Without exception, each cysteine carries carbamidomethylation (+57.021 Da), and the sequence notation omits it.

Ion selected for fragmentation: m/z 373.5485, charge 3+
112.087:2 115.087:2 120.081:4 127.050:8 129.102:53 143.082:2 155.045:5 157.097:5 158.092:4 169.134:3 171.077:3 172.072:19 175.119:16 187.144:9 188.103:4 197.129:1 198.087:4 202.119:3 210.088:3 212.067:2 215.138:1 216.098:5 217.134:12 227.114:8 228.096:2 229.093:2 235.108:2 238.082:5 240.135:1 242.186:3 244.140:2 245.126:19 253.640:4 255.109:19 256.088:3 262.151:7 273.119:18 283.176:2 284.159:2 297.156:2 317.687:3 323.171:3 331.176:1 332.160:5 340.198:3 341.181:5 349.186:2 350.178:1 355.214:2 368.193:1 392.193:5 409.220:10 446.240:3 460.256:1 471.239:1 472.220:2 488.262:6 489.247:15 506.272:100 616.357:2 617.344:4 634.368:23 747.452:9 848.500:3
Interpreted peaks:
112.087: immonium R-NH3
120.081: immonium F
129.102: a2
157.097: b2
158.092: y1-NH3
172.072: int. GN
175.119: y1
187.144: int. TL-CO
188.103: int. NT-CO
197.129: int. TL-H2O
198.087: int. NT-H2O
215.138: int. TL
216.098: int. NT
235.108: int. FS
242.186: int. LK
244.140: y2-H2O
245.126: y2-NH3
253.640: y4++
255.109: int. GNT-H2O
262.151: y2
273.119: int. GNT
317.687: y5++
332.160: int. PFS
392.193: y3-NH3
409.220: y3
460.256: int. KPFS
488.262: y4-H2O
489.247: y4-NH3
506.272: y4
616.357: y5-H2O
617.344: y5-NH3
634.368: y5
747.452: y6
848.500: y7
Ranking:
1) VGNTLKPFSR (prob. 0.99)
Mods: none; Elemental formula: C50H83N15O14; Mass error: -0.6 ppm; Matched intensity: 80%

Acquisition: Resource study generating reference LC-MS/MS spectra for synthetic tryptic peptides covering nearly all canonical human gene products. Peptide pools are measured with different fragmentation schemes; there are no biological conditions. Sample details: run type: standard. Fragmentation was done with HCD. Origin: chemical peptide synthesis.